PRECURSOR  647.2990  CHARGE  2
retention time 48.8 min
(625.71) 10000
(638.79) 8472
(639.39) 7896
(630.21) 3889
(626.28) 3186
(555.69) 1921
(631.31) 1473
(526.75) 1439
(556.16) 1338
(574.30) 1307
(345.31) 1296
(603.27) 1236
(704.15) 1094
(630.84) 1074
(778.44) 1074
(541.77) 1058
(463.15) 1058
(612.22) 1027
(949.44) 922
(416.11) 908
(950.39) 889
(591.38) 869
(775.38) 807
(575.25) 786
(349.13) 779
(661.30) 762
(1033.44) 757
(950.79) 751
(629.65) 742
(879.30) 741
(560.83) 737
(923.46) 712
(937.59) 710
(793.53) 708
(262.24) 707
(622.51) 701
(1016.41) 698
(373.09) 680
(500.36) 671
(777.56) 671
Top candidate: ALC(+57.02)ATWQNSSR
Reliability: high, 99%
Modified residues: carbamidomethylation on C3; Chemical formula: C53H84N18O18S; Calculated mass: 1292.5932 Da; Matched intensity: 16%; Backbone bonds with an ion: 8 of 10; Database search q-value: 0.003; Protein match: Ribosome biogenesis protein WDR12 homolog (AB1Y20_015579, A0AB34K0V2); Location: 389-399; Protein's organism: Prymnesium parvum; Order taken from the database: T5-W6, S10-R11
Fragment ions: 262.24 y2; 345.31 b3; 349.13 y3; 416.11 b4; 463.15 y4; 555.69 y9^2; 574.30 y5-NH3; 591.38 y5; 612.22 y10^2; 949.44 y8

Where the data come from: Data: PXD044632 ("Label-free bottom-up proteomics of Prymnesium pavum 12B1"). Organism of origin: Prymnesium parvum. The sample: strain: 12B1; material: lyophilized cell pellet; extract: tryptic peptides (urea/SDS lysate). Protease: trypsin. The peptide ions were fragmented by CID; the mass spectrometer was Orbitrap Fusion. Fragment masses are of low resolution, good to about 0.5 m/z.